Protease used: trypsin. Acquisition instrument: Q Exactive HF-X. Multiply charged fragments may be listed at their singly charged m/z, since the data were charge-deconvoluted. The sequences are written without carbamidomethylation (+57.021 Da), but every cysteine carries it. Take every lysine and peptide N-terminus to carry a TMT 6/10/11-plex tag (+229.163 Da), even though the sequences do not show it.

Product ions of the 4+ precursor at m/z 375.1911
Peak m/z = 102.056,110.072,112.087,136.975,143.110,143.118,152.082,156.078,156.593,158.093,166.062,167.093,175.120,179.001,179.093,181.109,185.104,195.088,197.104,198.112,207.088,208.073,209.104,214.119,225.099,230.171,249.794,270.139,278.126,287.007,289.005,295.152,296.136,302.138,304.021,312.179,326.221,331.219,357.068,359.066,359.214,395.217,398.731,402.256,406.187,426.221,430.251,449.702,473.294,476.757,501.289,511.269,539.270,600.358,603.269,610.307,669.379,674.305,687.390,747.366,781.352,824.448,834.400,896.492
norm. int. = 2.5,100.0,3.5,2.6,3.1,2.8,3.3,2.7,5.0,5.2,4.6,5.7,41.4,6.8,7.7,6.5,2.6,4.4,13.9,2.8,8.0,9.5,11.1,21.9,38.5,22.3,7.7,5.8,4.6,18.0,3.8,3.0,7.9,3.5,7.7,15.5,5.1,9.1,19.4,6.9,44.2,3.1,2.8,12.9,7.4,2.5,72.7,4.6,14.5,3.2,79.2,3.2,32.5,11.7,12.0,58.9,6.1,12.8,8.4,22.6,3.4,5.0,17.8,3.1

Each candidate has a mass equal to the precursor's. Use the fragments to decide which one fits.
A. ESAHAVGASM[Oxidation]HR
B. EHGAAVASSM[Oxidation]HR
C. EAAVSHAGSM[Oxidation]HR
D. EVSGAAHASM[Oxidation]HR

(C)

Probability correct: 0.99
Fragment annotation: 175.12 is y1, 312.18 is y2, 156.59 is y2++, 603.27 is y5, 302.14 is y5++, 674.31 is y6, 406.19 is y7++, 449.70 is y8++, 359.21 is b1, 430.25 is b2, 501.29 is b3, 600.36 is b4, 687.39 is b5, 824.45 is b6, 476.76 is b8++, 158.09 is y1-NH3, 295.15 is y2-NH3, 395.22 is y3-CH4SO, 539.27 is y5-CH4SO, 270.14 is y5-CH4SO++, 610.31 is y6-CH4SO, 747.37 is y7-CH4SO, 834.40 is y8-CH4SO, 669.38 is b5-H2O, 511.27 is b9-H2O++, 331.22 is a1, 402.26 is a2, 473.29 is a3, 181.11 is int. HA-CO, 197.10 is int. SH-CO, 207.09 is int. SH-H2O, 209.10 is int. HA, 225.10 is int. SH, 278.13 is int. SHA-H2O, 296.14 is int. SHA, 102.06 is immonium E, 110.07 is immonium H, 112.09 is immonium R-NH3, 230.17 is intact tag